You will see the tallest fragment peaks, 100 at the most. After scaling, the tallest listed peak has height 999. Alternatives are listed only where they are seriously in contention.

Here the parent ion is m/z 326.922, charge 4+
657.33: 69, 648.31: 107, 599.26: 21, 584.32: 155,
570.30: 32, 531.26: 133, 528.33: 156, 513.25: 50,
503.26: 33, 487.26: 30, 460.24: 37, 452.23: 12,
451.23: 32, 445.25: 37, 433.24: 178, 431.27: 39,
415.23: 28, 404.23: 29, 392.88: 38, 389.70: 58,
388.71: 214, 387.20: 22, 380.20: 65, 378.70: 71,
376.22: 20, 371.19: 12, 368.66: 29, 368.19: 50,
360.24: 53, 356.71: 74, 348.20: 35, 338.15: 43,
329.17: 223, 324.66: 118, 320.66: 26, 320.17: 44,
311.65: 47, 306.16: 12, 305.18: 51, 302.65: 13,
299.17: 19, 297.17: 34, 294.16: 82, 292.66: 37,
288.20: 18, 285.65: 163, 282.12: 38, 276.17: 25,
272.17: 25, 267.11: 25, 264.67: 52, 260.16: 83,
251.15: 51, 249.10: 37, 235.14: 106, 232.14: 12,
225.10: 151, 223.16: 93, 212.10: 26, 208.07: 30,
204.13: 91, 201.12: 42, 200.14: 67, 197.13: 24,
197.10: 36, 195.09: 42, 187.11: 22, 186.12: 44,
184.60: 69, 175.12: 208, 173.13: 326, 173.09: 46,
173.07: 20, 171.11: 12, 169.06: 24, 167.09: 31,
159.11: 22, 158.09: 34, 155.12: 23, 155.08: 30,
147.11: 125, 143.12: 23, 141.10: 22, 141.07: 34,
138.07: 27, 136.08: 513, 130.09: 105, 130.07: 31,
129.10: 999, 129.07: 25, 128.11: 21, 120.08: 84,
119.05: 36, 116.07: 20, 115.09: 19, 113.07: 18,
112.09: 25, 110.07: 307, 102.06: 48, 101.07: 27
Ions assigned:
147.11	y1
204.13	y2
305.18	y3
376.22	y4
433.24	y5
570.30	y6
285.65	y6^2
657.33	y7
329.17	y7^2
378.70	y8^2
460.24	y9^2
129.10	y1-18
130.09	y1-17
186.12	y2-18
187.11	y2-17
415.23	y5-18
320.17	y7-18^2
451.23	y9-18^2
169.06	b2-18
184.60	b4-18^2
531.26	b5-18
102.06	a1
282.12	SHG internal
110.07	imm H
136.08	imm Y
Interpretation: EGAKYVSHGATGK - high
Mods: none
Chemical formula: C56H89N17O19
From protein: Argininosuccinate synthase (ASS1, P00966)
Taxon: Homo sapiens
Order taken from the database: E1-K4

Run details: Sample source (organism): Homo sapiens. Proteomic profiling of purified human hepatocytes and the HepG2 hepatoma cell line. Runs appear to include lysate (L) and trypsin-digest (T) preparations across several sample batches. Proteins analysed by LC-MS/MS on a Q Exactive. Sample details: method: Q Exactive, LC-MS/MS. Peptides were generated by digestion with trypsin. Tandem mass spectra were obtained by HCD.